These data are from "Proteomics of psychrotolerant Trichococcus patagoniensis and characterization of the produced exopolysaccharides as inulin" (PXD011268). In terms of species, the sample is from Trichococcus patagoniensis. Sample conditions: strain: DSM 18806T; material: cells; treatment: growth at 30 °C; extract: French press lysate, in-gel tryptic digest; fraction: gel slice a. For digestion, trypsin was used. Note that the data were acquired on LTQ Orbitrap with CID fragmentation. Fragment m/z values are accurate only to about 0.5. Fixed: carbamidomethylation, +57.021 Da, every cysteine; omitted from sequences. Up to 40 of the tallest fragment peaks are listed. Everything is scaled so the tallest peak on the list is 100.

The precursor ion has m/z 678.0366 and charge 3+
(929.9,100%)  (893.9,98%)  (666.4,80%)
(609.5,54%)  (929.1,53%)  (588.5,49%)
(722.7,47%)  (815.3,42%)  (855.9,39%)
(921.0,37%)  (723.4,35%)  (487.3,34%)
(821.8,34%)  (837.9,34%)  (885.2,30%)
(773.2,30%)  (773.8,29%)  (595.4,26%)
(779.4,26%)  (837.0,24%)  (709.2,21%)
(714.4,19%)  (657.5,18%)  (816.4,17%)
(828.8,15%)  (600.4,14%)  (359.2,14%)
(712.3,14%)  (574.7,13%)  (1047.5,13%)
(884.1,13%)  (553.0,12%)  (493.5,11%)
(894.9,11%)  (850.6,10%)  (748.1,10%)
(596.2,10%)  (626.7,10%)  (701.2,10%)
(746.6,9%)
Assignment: GGGKGGLLDEYGINLTQLAR (prob. 0.99)
Mods: none
Precursor mass error: +6.4 ppm
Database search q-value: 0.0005
Stretches of unproven order: G1-E10
Peak identities:
359.2	y3
487.3	y4
493.5	y9(2+)
553.0	b12(2+)
574.7	y10(2+)
588.5	y5
600.4	b13-H2O(2+)
609.5	b13(2+)
657.5	b14-H2O(2+)
666.4	b14(2+)
701.2	y6
722.7	b15(2+)
773.2	b16(2+)
815.3	y7
816.4	y7 13C
837.9	b17(2+)
893.9	b18(2+)
929.9	b19(2+)
1047.5	b11